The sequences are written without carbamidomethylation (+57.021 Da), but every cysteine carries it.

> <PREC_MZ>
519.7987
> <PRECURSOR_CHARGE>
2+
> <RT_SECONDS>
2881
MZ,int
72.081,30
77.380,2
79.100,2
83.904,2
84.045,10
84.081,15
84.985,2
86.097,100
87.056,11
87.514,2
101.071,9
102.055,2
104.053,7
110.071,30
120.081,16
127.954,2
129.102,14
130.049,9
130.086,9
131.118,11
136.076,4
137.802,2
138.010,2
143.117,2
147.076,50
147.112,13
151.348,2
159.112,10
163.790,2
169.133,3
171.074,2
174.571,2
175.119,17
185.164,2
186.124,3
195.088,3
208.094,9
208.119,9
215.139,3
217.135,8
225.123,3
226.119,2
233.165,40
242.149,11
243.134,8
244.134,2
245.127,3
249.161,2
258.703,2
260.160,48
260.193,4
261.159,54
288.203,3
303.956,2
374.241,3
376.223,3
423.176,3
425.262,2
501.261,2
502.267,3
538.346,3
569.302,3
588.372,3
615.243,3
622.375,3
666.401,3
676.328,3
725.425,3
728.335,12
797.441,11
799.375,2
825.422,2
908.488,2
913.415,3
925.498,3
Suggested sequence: LQMQLHLR (99%)
Modified residues: none
Calculated monoisotopic mass: 1037.5804 Da
Precursor error: +2.3 ppm
Explained intensity: 39%
Bond coverage: 7 of 7
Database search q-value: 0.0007
Residues whose order the peaks leave open: none
Identified fragments: 84.05: immonium Q-NH3, 86.10: immonium L/I, 101.07: immonium Q, 104.05: immonium M, 110.07: immonium H, 175.12: y1, 225.12: b2-NH3, 242.15: b2, 261.16: y4-NH3 2+, 288.20: y2, 425.26: y3, 538.35: y4, 666.40: y5, 797.44: y6, 908.49: y7-NH3, 925.50: y7

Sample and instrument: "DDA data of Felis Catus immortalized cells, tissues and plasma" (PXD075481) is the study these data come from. Source species: Felis catus. The sample: material: brain tissue; health: healthy. The protease here was trypsin. Acquisition: HCD on Q Exactive HF.